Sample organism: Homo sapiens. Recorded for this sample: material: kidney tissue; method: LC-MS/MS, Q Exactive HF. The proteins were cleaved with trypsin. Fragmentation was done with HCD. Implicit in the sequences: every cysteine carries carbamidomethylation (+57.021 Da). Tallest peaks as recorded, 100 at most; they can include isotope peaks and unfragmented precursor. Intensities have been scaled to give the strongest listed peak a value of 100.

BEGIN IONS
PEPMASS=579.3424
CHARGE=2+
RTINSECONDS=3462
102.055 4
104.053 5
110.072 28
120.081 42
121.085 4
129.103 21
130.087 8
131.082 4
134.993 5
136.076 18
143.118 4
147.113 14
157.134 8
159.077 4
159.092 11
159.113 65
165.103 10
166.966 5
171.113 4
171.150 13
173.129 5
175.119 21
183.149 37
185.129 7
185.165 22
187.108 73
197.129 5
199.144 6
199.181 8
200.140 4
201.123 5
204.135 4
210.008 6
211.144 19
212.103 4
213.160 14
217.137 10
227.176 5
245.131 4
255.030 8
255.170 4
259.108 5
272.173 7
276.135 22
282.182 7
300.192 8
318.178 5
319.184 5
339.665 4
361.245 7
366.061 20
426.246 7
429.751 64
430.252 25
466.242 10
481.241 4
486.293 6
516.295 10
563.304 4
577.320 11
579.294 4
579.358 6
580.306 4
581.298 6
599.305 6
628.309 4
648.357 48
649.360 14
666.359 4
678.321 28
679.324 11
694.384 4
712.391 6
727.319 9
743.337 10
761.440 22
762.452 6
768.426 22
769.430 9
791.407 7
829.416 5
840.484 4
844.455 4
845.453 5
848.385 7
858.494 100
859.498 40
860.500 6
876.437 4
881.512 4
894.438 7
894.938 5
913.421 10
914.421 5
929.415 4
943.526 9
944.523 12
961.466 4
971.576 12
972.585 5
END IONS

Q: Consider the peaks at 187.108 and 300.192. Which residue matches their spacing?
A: Difference 113.084, in line with leucine or isoleucine (L/I) (residue mass 113.084).

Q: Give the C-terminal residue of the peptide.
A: Lysine, symbol K.

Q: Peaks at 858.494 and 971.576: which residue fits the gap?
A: The residue mass of leucine or isoleucine (L/I) is 113.084, which matches the gap of 113.082.

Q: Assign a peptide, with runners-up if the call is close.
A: SVLPIASETLK (0.99)

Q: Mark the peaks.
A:
* 102.06 = E immonium
* 129.10 = y1-H2O
* 130.09 = y1-NH3
* 147.11 = y1
* 159.11 = a2
* 187.11 = b2
* 282.18 = b3-H2O
* 300.19 = b3
* 361.25 = y3
* 429.75 = y8 2+
* 430.25 = y8 2+ M+1
* 486.29 = y9 2+
* 577.32 = y5
* 599.31 = int PIASET
* 648.36 = y6
* 649.36 = y6 M+1
* 761.44 = y7
* 840.48 = y8-H2O
* 858.49 = y8
* 859.50 = y8 M+1
* 860.50 = y8 M+2
* 971.58 = y9
* 972.59 = y9 M+1

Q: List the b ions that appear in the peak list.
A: b2 and b3.